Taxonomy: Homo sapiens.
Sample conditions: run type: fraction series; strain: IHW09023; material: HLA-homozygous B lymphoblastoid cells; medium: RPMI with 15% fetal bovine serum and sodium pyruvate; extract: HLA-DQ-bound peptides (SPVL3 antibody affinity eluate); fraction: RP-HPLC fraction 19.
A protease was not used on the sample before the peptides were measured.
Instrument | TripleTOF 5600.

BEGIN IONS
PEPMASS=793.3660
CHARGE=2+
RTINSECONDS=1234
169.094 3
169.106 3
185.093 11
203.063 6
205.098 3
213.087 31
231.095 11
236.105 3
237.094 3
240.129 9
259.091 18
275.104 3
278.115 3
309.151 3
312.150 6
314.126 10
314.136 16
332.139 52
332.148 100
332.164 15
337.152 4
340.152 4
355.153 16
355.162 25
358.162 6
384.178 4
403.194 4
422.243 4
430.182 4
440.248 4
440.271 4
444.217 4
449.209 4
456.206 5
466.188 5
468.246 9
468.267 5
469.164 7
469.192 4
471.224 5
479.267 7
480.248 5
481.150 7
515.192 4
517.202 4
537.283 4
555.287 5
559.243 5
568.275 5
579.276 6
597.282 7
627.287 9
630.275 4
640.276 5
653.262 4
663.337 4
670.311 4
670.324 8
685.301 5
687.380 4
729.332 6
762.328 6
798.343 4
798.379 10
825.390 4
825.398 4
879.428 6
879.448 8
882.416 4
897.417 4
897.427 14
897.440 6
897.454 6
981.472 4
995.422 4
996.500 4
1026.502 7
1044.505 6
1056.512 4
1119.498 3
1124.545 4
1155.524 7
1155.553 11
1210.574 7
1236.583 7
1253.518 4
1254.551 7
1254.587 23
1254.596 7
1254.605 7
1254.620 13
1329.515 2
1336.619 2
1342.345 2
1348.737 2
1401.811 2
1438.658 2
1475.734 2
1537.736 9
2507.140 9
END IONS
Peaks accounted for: 332.148 [y3 +PDT], 259.091 [b2 +EE], 358.162 [b3 +V], 597.282 [b6 +PAA], 825.398 [b8 +DL], 1155.524 [b11 +SDQ], 1254.587 [b12 +V], 314.136 [y3-H2O], 1210.574 [y12-H2O], 1438.658 [y14-H2O], 340.152 [b3-H2O], 579.276 [b6-H2O], 1236.583 [b12-H2O], 231.095 [a2], 355.162 [internal PAAD], 468.246 [internal PAADL]
Putative peptide: EEVPAADLSDQVPDT (0.90)
Modified residues: none; Formula: C66H104N16O29; Precursor mass error: +1.2 ppm; Bond coverage: 6 of 14; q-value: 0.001; Protein match: Complement C3 (C3, Q2UVX4); Organism: Bos taurus; Order not fixed by the main ion series: P4-A6, D7-L8, S9-Q11, P13-T15